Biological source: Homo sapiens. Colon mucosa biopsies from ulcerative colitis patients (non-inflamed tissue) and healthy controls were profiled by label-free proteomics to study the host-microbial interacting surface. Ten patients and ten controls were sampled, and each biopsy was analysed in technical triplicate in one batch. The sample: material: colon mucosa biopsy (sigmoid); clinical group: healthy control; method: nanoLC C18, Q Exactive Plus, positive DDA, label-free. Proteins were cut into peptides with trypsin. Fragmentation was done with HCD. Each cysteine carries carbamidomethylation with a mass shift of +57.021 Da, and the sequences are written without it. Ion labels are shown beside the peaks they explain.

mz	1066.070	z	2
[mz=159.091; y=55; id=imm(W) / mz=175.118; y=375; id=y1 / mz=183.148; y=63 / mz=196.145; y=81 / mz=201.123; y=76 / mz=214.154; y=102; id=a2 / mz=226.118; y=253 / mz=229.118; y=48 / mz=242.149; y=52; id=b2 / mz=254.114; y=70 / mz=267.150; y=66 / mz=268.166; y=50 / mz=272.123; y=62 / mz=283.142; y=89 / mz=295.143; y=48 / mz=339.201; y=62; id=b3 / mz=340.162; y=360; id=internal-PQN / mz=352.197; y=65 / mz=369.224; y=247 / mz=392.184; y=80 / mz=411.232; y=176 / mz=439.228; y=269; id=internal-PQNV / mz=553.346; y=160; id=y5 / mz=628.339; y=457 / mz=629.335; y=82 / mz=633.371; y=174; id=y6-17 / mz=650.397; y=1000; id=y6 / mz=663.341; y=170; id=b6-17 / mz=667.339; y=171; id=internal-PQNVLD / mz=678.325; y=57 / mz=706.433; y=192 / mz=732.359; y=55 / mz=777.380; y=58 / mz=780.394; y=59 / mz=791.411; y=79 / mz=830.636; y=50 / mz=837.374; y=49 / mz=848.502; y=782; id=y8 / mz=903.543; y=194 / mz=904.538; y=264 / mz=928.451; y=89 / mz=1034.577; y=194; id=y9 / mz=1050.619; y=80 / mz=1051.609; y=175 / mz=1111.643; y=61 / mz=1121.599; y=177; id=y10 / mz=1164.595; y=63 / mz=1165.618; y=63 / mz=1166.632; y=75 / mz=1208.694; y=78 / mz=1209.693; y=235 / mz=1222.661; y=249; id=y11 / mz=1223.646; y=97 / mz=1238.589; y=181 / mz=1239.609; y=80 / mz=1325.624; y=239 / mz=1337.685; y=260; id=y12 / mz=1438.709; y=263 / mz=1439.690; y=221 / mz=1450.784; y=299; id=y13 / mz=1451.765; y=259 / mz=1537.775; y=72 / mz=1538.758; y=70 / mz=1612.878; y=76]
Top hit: QLPQNVLDTSWPTPPPALR via the M+1 peak (confidence 85%)
Modifications: none | Monoisotopic mass: 2129.1269 Da | Bond coverage: 11 of 18 | From protein: Unconventional myosin-Ic (MYO1C, O00159) | Location: 823-841 | Organism: Homo sapiens | Order not fixed by the main ion series: Q1-L2, Q4-V6, P12-T13, P15-L18